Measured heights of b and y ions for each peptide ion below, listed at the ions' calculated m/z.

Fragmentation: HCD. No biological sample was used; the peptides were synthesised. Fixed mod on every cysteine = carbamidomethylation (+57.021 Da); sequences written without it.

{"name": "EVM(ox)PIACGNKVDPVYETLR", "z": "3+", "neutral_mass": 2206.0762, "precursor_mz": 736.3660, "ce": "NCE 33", "peaks": [[175.119, 9, "y1"], [229.118, 13, "b2"], [288.203, 2, "y2"], [376.154, 8, "b3"], [389.251, 8, "y3"], [439.243, 6, "y7 2+"], [518.293, 7, "y4"], [610.338, 2, "y10 2+"], [681.357, 20, "y5"], [695.870, 3, "y12 2+"], [775.885, 11, "y13 2+"], [780.425, 6, "y6"], [811.404, 28, "y14 2+"], [867.946, 6, "y15 2+"], [877.478, 100, "y7"], [916.472, 55, "y16 2+"], [989.990, 3, "y17 2+"], [992.505, 35, "y8"], [1091.573, 20, "y9"], [1219.668, 5, "y10"], [1333.711, 2, "y11"], [1390.733, 6, "y12"], [1550.763, 3, "y13"], [1621.800, 3, "y14"]]}

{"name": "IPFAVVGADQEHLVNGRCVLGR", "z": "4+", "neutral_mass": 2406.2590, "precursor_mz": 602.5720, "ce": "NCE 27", "peaks": [[175.119, 5, "y1"], [211.144, 19, "b2"], [358.213, 5, "b3"], [427.572, 8, "y11 3+"], [429.250, 8, "b4"], [513.272, 5, "y13 3+"], [515.782, 5, "y9 2+"], [528.318, 3, "b5"], [551.614, 3, "y14 3+"], [572.324, 8, "y10 2+"], [575.293, 11, "y15 3+"], [594.301, 68, "y16 3+"], [601.988, 43, "b17 3+"], [627.323, 100, "y17 3+"], [640.854, 11, "y11 2+"], [660.346, 49, "y18 3+"], [684.025, 51, "y19 3+"], [705.375, 11, "y12 2+"], [733.048, 38, "y20 3+"], [765.399, 22, "y21 3+"], [769.404, 14, "y13 2+"], [795.917, 5, "b15 2+"], [824.428, 5, "b16 2+"], [826.918, 8, "y14 2+"], [862.436, 14, "y15 2+"], [890.947, 62, "y16 2+"], [940.481, 38, "y17 2+"], [990.016, 8, "y18 2+"], [1025.534, 8, "y19 2+"]]}

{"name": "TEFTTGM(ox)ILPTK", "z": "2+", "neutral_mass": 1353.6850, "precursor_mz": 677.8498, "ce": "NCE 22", "peaks": [[147.113, 6, "y1"], [231.098, 77, "b2"], [248.160, 3, "y2"], [345.213, 100, "y3"], [378.166, 20, "b3"], [438.747, 2, "y8 2+"], [458.297, 20, "y4"], [479.214, 13, "b4"], [489.270, 3, "y9 2+"], [562.805, 55, "y10 2+"], [571.381, 6, "y5"], [580.261, 4, "b5"], [627.326, 3, "y11 2+"], [718.417, 4, "y6"], [775.438, 31, "y7"], [784.318, 3, "b7"], [876.486, 37, "y8"], [897.402, 12, "b8"], [977.534, 50, "y9"], [1010.486, 31, "b9"], [1124.602, 69, "y10"]]}

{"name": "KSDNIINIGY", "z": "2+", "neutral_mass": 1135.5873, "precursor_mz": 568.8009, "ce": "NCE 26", "peaks": [[182.081, 100, "y1"], [239.103, 96, "y2"], [331.161, 1, "b3"], [336.190, 12, "b6 2+"], [352.187, 19, "y3"], [393.211, 19, "b7 2+"], [445.204, 3, "b4"], [449.753, 9, "b8 2+"], [466.230, 11, "y4"], [478.264, 7, "b9 2+"], [558.288, 33, "b5"], [579.314, 7, "y5"], [671.372, 41, "b6"], [785.415, 89, "b7"], [898.499, 78, "b8"], [921.468, 2, "y8"], [955.521, 51, "b9"]]}

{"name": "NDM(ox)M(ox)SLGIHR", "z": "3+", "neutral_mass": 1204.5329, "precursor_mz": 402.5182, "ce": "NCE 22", "peaks": [[156.593, 5, "y2 2+"], [175.119, 13, "y1"], [213.135, 3, "y3 2+"], [230.077, 15, "b2"], [241.645, 22, "y4 2+"], [298.187, 5, "y5 2+"], [312.178, 35, "y2"], [341.703, 16, "y6 2+"], [377.113, 4, "b3"], [415.221, 31, "y7 2+"], [425.262, 12, "y3"], [482.283, 100, "y4"], [488.739, 50, "y8 2+"], [524.148, 4, "b4"], [546.252, 53, "y9 2+"], [595.367, 8, "y5"], [611.180, 22, "b5"], [682.399, 11, "y6"], [781.286, 4, "b7"], [829.435, 2, "y7"]]}

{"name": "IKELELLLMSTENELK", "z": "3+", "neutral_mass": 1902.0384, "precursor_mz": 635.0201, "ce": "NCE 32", "peaks": [[147.113, 9, "y1"], [242.186, 5, "b2"], [260.197, 11, "y2"], [363.723, 4, "b6 2+"], [367.190, 1, "y6 2+"], [371.229, 11, "b3"], [389.239, 4, "y3"], [410.706, 2, "y7 2+"], [420.265, 5, "b7 2+"], [476.226, 3, "y8 2+"], [476.808, 2, "b8 2+"], [484.313, 5, "b4"], [503.282, 16, "y4"], [613.356, 19, "b5"], [632.325, 20, "y5"], [726.440, 52, "b6"], [733.373, 32, "y6"], [820.405, 100, "y7"], [839.524, 70, "b7"], [951.445, 63, "y8"], [952.608, 30, "b8"], [1064.529, 17, "y9"], [1083.648, 3, "b9"], [1177.613, 2, "y10"]]}

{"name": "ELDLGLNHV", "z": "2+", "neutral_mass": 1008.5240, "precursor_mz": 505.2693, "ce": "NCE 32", "peaks": [[118.086, 27, "y1"], [243.134, 9, "b2"], [255.145, 37, "y2"], [369.188, 15, "y3"], [539.294, 100, "y5"], [652.378, 19, "y6"], [767.405, 51, "y7"]]}

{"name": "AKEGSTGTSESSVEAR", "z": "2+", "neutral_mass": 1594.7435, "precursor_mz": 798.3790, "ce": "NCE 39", "peaks": [[175.119, 52, "y1"], [200.139, 60, "b2"], [246.156, 100, "y2"], [329.182, 23, "b3"], [375.199, 9, "y3"], [386.203, 6, "b4"], [474.267, 10, "y4"], [561.299, 21, "y5"], [648.331, 53, "y6"], [762.860, 10, "y15 2+"], [777.374, 32, "y7"], [864.406, 65, "y8"], [965.453, 30, "y9"], [1022.475, 99, "y10"], [1123.523, 61, "y11"], [1210.555, 43, "y12"], [1267.576, 99, "y13"], [1396.619, 74, "y14"]]}

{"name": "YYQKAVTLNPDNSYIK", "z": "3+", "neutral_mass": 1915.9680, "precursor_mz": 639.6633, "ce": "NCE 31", "peaks": [[147.113, 15, "y1"], [260.197, 3, "y2"], [327.134, 14, "b2"], [418.711, 45, "y7 2+"], [423.260, 2, "y3"], [427.724, 2, "b7 2+"], [455.193, 5, "b3"], [475.733, 3, "y8 2+"], [510.292, 3, "y4"], [583.287, 6, "b4"], [624.335, 16, "y5"], [654.325, 6, "b5"], [739.362, 15, "y6"], [753.393, 11, "b6"], [795.928, 2, "y14 2+"], [836.415, 100, "y7"], [854.441, 20, "b7"], [950.458, 24, "y8"], [967.525, 11, "b8"], [1063.542, 5, "y9"], [1164.589, 2, "y10"]]}

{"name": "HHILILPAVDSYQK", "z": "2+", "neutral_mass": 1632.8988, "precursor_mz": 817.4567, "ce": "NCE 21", "peaks": [[147.113, 3, "y1"], [275.125, 99, "b2"], [275.171, 3, "y2"], [388.209, 41, "b3"], [438.235, 2, "y3"], [501.293, 23, "b4"], [525.267, 15, "y4"], [614.377, 33, "b5"], [640.294, 6, "y5"], [727.461, 53, "b6"], [744.404, 11, "b13 2+"], [748.927, 100, "y13 2+"], [810.399, 2, "y7"], [907.452, 63, "y8"], [994.620, 4, "b9"], [1020.536, 40, "y9"], [1109.647, 11, "b10"], [1133.620, 25, "y10"], [1196.679, 2, "b11"], [1246.704, 55, "y11"], [1359.788, 98, "y12"], [1487.801, 3, "b13"]]}

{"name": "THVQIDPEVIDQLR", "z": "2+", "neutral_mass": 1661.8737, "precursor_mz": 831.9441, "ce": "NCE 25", "peaks": [[175.119, 2, "y1"], [239.114, 80, "b2"], [338.182, 62, "b3"], [416.262, 12, "y3"], [466.241, 35, "b4"], [531.289, 5, "y4"], [579.325, 30, "b5"], [644.373, 8, "y5"], [694.352, 50, "b6"], [712.891, 2, "y12 2+"], [743.441, 2, "y6"], [781.420, 20, "y13 2+"], [969.536, 100, "y8"], [1019.516, 5, "b9"], [1084.563, 58, "y9"], [1132.600, 5, "b10"], [1197.647, 38, "y10"], [1247.627, 5, "b11"], [1325.706, 52, "y11"], [1424.774, 60, "y12"]]}

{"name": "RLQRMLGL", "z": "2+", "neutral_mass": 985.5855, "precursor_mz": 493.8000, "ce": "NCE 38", "peaks": [[132.102, 71, "y1"], [189.123, 100, "y2"], [270.192, 46, "b2"], [277.680, 98, "b4 2+"], [302.207, 9, "y3"], [343.200, 16, "b5 2+"], [398.251, 57, "b3"], [399.742, 20, "b6 2+"], [428.253, 23, "b7 2+"], [554.352, 7, "b4"], [589.349, 14, "y5"], [717.408, 100, "y6"], [830.492, 89, "y7"]]}

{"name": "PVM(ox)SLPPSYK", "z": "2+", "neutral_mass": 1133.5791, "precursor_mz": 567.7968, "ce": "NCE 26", "peaks": [[147.113, 12, "y1"], [197.128, 44, "b2"], [310.176, 9, "y2"], [344.164, 30, "b3"], [431.196, 9, "b4"], [469.736, 12, "y8 2+"], [494.261, 7, "y4"], [519.270, 13, "y9 2+"], [544.280, 20, "b5"], [591.314, 100, "y5"], [641.333, 3, "b6"], [704.398, 12, "y6"], [791.430, 36, "y7"], [938.465, 65, "y8"], [988.481, 4, "b9"], [1037.534, 10, "y9"]]}